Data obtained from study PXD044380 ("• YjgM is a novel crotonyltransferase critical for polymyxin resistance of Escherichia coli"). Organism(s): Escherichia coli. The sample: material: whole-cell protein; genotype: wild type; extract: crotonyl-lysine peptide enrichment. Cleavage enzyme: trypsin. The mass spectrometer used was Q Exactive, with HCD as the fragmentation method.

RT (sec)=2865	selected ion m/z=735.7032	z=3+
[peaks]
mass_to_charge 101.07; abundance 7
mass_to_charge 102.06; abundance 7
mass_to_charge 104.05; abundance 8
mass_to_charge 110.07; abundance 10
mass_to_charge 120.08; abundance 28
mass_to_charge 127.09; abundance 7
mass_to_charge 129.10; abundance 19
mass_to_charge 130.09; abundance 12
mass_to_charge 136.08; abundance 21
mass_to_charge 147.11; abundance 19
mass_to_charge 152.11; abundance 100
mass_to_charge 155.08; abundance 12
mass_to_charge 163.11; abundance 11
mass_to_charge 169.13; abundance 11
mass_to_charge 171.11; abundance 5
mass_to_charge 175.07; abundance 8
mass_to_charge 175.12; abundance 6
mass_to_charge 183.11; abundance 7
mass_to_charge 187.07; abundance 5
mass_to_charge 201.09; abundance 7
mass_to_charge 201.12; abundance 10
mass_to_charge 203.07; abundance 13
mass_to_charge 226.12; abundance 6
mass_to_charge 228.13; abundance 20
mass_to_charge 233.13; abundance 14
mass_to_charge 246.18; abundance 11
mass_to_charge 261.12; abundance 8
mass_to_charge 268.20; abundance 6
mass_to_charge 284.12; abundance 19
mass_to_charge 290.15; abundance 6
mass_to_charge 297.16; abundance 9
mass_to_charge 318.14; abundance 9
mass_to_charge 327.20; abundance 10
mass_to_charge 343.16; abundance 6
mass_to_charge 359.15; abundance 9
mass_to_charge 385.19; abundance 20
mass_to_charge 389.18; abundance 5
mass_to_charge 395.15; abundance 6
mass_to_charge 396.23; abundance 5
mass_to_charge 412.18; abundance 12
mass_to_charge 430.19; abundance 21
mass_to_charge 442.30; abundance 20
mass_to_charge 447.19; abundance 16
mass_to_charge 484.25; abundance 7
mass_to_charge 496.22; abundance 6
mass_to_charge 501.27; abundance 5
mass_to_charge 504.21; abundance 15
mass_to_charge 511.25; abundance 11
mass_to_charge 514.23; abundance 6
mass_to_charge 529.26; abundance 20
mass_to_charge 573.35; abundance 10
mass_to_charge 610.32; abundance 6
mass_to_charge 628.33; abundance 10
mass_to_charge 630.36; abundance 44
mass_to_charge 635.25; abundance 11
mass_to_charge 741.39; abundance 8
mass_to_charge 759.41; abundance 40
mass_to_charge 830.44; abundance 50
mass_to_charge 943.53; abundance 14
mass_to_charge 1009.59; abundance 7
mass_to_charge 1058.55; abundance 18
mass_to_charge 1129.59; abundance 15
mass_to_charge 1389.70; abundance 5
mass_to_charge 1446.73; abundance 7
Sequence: DSVGAVVMGPYADLAEGMK(cr)VK (prob. 99%)
Calculated mass: 2204.0857 Da
Error: +0.9 ppm
Share of listed intensity explained: 69%
Backbone bonds with an ion: 17 of 20
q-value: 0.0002
Protein match: ATP synthase subunit alpha (atpA, P0ABB2)
Location: 69-89
Observed mass: 2204.088 Da
Order not fixed by the main ion series: D1-S2, V3-G4, P10-Y11
Explained peaks: 147.11 [y1] | 246.18 [y2] | 442.30 [y3] | 573.35 [y4] | 630.36 [y5] | 759.41 [y6] | 830.44 [y7] | 943.53 [y8] | 1058.55 [y9] | 1129.59 [y10] | 1389.70 [y12] | 1446.73 [y13] | 203.07 [b2] | 359.15 [b4] | 430.19 [b5] | 529.26 [b6] | 628.33 [b7] | 129.10 [y1-H2O] | 130.09 [y1-NH3] | 741.39 [y6-H2O] | 284.12 [b3-H2O] | 412.18 [b5-H2O] | 511.25 [b6-H2O] | 610.32 [b7-H2O] | 175.07 [a2] | 501.27 [a6] | 127.09 [internal-GP-CO] | 155.08 [internal-GP] | 171.11 [internal-AV] | 187.07 [internal-AD] | 201.09 [internal-AE] | 228.13 [internal-VGA] | 233.13 [internal-PY-CO] | 261.12 [internal-PY] | 318.14 [internal-GPY] | 327.20 [internal-VGAV] | 385.19 [internal-GMK(cr)] | 389.18 [internal-GPYA] | 447.19 [internal-PYAD] | 514.23 [internal-EGMK(cr)] | 102.06 [imm. E] | 104.05 [imm. M] | 136.08 [imm. Y]